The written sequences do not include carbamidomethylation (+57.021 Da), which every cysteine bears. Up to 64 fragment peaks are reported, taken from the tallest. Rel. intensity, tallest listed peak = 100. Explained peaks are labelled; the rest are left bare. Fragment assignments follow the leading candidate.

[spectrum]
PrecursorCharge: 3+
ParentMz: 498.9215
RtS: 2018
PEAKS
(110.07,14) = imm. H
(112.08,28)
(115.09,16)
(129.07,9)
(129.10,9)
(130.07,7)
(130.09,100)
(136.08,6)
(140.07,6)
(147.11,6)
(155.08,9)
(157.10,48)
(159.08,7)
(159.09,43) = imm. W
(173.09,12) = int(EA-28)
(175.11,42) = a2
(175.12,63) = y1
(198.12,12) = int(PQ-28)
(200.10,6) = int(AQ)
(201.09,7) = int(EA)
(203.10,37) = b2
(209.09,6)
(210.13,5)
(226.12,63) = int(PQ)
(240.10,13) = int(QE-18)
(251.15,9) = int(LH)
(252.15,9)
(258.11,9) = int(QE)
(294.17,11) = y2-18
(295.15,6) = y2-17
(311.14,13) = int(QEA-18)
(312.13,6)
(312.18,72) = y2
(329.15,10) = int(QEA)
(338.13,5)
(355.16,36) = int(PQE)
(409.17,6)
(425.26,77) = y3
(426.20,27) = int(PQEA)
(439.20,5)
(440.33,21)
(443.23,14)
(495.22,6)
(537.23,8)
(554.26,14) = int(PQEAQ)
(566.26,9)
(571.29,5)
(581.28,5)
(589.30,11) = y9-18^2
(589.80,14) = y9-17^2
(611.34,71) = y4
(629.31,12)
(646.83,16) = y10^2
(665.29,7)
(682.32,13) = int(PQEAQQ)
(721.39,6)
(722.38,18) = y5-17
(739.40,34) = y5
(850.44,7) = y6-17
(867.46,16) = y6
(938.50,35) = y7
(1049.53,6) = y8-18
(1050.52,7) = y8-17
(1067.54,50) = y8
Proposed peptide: TTPQEAQQWLHR
Est. probability: 0.99
Lower-ranked matches: none
Bonds covered: 9 of 11
Protein match: Alpha-globin transcription factor CP2 (TFCP2, Q12800)
Position in protein: 328-339
Protein's organism: Homo sapiens
Order not shown by the fragments: P3-Q4

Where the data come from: The sample analysed here came from Homo sapiens. MS2 fragmentation method: HCD.